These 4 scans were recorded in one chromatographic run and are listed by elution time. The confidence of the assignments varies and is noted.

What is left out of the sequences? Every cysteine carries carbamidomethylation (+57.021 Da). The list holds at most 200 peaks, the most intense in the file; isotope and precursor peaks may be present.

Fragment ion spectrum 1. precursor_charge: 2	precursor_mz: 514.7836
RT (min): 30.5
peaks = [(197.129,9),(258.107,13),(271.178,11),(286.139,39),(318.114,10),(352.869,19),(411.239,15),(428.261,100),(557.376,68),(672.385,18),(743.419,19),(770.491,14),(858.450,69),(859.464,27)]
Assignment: AVDAMIPVGR, 99%
Interpreted peaks: 197.129 internal PV; 271.178 y5(2+); 286.139 b3; 318.114 internal DAM; 411.239 y4-17; 428.261 y4; 672.385 y6; 743.419 y7; 858.450 y8

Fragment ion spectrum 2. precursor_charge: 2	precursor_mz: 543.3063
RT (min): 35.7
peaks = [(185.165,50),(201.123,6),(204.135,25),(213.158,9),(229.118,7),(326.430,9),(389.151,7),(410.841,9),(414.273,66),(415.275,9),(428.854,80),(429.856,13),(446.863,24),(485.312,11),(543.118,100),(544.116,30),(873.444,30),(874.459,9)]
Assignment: VIDLCAPIGK, 90%
Interpreted peaks: 185.165 a2; 201.123 internal ID-28; 204.135 y2; 213.158 b2; 229.118 internal ID; 389.151 internal DLC; 414.273 y4; 415.275 y4 M+1; 485.312 y5; 873.444 y8

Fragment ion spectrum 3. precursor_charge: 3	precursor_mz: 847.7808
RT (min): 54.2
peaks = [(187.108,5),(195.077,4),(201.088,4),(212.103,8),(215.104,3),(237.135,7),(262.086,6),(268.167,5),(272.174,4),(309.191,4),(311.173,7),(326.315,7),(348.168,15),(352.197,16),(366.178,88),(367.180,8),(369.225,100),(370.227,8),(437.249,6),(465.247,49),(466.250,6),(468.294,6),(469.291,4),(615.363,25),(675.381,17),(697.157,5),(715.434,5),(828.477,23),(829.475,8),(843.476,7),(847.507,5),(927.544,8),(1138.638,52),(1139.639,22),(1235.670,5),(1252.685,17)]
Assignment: DLHVPIPAVAEM[+15.9949]NPNVNVFVPPR, 99%
Interpreted peaks: 201.088 internal AE; 212.103 internal NP; 237.135 internal HV; 262.086 internal M[+15.9949]N; 268.167 internal PAV; 272.174 y2; 311.173 internal PNV; 348.168 b3-18; 352.197 y3-17; 366.178 b3; 367.180 b3 M+1; 369.225 y3; 370.227 y3 M+1; 437.249 a4; 465.247 b4; 466.250 b4 M+1; 468.294 y4; 615.363 y5; 675.381 b6; 828.477 y7; 829.475 y7 M+1; 843.476 b8; 927.544 y8; 1138.638 y10; 1139.639 y10 M+1; 1252.685 y11

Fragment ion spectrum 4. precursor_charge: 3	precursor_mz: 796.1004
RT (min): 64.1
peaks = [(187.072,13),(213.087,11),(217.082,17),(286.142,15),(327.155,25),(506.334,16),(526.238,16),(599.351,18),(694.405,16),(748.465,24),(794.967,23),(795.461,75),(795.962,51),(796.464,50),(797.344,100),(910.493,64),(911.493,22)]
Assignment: SELIRVPDIGSGEGEVIELFVK, 60%
Interpreted peaks: 187.072 internal GE; 213.087 internal PD; 217.082 b2; 286.142 internal DIG; 506.334 y4; 599.351 b5; 748.465 y6; 910.493 b8; 911.493 b8 M+1

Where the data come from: The enzyme used for digestion was trypsin. Measured on Q Exactive (HCD).